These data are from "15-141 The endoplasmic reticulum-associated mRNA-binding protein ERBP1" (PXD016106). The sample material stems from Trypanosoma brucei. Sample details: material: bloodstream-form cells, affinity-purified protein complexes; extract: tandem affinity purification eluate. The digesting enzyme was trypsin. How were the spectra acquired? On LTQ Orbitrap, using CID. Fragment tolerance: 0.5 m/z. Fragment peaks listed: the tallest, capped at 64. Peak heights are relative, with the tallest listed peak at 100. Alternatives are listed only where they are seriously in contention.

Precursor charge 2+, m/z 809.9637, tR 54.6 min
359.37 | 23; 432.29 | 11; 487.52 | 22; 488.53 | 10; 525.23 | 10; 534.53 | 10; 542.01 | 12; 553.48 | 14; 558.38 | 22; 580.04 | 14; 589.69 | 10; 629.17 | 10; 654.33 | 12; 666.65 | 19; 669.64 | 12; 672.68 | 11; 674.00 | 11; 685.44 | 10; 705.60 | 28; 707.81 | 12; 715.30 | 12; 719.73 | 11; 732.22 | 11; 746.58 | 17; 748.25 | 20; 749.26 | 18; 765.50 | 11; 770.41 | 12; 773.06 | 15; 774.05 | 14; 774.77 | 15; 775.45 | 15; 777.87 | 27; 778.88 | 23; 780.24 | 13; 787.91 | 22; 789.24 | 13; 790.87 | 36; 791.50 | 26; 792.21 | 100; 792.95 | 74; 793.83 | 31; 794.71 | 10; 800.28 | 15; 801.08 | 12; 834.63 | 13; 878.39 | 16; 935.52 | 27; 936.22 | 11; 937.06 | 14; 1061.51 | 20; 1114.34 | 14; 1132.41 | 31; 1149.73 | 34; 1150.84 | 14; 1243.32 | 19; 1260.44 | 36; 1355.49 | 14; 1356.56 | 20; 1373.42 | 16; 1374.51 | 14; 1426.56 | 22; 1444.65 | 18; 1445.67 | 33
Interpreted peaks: 359.37 y3 | 487.52 y4 | 488.53 y4 isotope | 553.48 b6-H2O | 558.38 y5 | 705.60 y6 | 834.63 y7 | 935.52 y8 | 1061.51 b10 | 1132.41 b11 | 1149.73 y10 | 1150.84 y10 isotope | 1260.44 b12 | 1444.65 b14
Putative IDs:
1. VLSAVTITEFAQLAR - high, 99%
Chemical formula: C73H123N19O22 | Mass error: +2.4 ppm | Bond coverage: 8 of 14 | Organism: Trypanosoma brucei | Observed mass: 1617.913 Da